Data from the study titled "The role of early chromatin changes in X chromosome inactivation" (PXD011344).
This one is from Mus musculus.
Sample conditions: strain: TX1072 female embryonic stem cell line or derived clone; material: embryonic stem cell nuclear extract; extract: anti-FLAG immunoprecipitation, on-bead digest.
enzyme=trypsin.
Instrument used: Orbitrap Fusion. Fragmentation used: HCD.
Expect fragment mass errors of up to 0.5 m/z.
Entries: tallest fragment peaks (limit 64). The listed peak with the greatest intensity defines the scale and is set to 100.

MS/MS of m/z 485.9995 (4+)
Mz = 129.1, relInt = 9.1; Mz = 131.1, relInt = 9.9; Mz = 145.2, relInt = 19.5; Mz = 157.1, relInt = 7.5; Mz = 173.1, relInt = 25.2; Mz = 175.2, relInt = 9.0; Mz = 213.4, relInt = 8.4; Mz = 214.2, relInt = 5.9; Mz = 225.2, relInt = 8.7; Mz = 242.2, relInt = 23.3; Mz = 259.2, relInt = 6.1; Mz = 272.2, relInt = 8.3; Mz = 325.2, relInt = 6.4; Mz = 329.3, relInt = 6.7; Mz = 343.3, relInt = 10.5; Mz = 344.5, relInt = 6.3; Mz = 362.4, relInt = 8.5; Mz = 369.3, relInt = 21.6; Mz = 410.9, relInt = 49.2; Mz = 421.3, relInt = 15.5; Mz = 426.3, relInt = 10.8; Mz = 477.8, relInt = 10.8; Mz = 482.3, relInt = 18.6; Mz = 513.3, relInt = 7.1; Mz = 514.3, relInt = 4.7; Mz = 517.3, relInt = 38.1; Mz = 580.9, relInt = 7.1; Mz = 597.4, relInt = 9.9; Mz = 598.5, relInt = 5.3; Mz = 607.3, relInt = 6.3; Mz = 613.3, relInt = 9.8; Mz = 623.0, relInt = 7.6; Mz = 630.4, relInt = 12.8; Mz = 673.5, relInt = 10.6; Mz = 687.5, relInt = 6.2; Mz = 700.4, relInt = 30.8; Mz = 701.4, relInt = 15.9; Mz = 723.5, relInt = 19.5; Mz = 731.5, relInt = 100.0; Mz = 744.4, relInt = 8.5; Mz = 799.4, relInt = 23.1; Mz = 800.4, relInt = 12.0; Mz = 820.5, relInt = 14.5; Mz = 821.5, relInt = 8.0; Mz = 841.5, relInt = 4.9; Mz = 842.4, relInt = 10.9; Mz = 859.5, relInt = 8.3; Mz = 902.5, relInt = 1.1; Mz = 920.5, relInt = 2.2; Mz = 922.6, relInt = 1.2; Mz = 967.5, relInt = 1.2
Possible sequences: {"SNGSLHTLACHPPLSPGPR": "98%"}
PTMs: none
Precursor mass error: +0.1 ppm
Share of listed intensity explained: 28%
From protein: NEDD4-binding protein 3 (N4bp3, Q8C7U1)
Location: 141-159
Neutral mass: 1939.969 Da
Order taken from the database: S1-N2, S4-H6, L8-H11, P13-L14
Peak labels:
y8 2+	410.9
y7	723.5
y8	820.5
y16 2+	842.4
y4	426.3
y13 2+	673.5
y1	175.2
y7 2+	362.4
y2	272.2
y8 13C	821.5
y12 2+	623.0
y1-H2O	157.1
y5	513.3
y17 3+	580.9
y3	329.3
b3	259.2
b10-NH3	967.5